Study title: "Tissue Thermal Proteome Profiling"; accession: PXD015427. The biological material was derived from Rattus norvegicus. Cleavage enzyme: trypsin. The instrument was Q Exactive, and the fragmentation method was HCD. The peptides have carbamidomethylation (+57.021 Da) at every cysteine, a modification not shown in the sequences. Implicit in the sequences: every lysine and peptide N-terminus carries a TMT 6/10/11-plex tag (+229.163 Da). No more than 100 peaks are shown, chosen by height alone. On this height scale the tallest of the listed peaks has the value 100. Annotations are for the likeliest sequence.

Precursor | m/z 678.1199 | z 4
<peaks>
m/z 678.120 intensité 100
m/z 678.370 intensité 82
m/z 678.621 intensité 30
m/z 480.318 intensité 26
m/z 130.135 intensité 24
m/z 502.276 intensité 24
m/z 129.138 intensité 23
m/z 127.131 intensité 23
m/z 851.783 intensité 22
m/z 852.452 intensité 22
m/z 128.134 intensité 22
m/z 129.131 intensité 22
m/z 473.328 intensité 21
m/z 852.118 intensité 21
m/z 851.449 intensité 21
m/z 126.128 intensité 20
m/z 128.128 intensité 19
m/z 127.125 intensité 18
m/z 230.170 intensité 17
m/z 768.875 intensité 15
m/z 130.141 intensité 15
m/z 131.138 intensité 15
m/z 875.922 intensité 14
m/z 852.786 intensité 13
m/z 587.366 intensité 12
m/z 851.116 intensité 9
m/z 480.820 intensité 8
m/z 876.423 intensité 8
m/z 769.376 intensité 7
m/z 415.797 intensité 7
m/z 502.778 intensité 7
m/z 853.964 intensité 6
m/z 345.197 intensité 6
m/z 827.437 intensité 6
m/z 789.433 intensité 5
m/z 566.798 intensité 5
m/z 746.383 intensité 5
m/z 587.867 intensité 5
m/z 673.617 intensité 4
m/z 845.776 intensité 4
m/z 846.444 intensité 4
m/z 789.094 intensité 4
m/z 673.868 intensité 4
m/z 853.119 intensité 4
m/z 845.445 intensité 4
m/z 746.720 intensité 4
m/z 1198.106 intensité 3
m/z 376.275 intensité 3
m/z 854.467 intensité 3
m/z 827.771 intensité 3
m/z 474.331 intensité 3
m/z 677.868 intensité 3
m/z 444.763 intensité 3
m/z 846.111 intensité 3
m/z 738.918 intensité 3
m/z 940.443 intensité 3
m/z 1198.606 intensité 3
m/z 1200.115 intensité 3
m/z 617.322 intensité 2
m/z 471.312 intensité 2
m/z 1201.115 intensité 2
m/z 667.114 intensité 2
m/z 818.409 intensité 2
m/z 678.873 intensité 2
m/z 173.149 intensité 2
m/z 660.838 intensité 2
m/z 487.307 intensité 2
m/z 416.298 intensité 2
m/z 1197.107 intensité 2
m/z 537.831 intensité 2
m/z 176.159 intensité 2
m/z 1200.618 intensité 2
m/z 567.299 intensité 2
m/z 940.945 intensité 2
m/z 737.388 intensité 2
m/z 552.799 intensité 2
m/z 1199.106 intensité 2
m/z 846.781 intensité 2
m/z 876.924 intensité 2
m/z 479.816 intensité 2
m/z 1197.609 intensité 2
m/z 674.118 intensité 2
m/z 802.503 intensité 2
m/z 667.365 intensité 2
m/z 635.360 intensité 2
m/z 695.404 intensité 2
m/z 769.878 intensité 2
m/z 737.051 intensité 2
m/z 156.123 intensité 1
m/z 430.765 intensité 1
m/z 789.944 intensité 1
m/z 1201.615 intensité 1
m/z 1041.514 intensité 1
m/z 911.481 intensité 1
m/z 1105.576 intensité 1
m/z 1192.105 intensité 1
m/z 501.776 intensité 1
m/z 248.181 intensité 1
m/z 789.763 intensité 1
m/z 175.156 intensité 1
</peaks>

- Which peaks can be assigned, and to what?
  y(1) +K: 376.275
y(2) +P: 473.328
y(3)²⁺ +K: 415.797
y(4)²⁺ +E: 480.318
y(5)²⁺ +D: 537.831
y(6)²⁺ +V: 587.366
y(8)²⁺ +TD: 695.404
y(9)²⁺ +S: 738.918
y(11)²⁺ +ET: 853.964
y(12)²⁺ +D: 911.481
y(15)³⁺ +GKE: 789.094
b(1) +D: 345.197
b(4)²⁺ +GKE: 444.763
b(5)²⁺ +D: 502.276
b(6)²⁺ +E: 566.798
b(7)²⁺ +T: 617.322
b(8)²⁺ +S: 660.838
b(10)²⁺ +TD: 768.875
b(11)²⁺ +V: 818.409
b(12)²⁺ +D: 875.922
b(13)²⁺ +E: 940.443
b(14)³⁺ +K: 746.383
y(4)-H2O²⁺: 471.312
y(11)-NH3²⁺: 845.445
precursor-H2O⁴⁺: 673.617
precursor-NH3⁴⁺: 673.868
precursor⁴⁺: 678.120
internal-KE: 487.307
whole tag: 230.170
reporter ion: 126.128
reporter ion: 127.125
reporter ion: 127.131
reporter ion: 128.128
reporter ion: 128.134
reporter ion: 129.131
reporter ion: 129.138
reporter ion: 130.135
reporter ion: 130.141
reporter ion: 131.138
y(3)²⁺+i: 416.298
y(2)+i: 474.331
y(4)²⁺+i: 480.820
b(5)²⁺+i: 502.778
b(6)²⁺+i: 567.299
y(6)²⁺+i: 587.867
precursor-NH3⁴⁺+i: 674.118
precursor⁴⁺+i: 678.370
precursor⁴⁺+2i: 678.621
precursor⁴⁺+3i: 678.873
b(14)³⁺+i: 746.720
b(10)²⁺+i: 769.376
b(10)²⁺+2i: 769.878
y(15)³⁺+i: 789.433
y(15)³⁺+2i: 789.763
y(11)²⁺+i: 854.467
b(12)²⁺+i: 876.423
b(12)²⁺+2i: 876.924
b(13)²⁺+i: 940.945

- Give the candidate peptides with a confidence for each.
  DGKEDETSTDVDEKPK
Match confidence: 0.99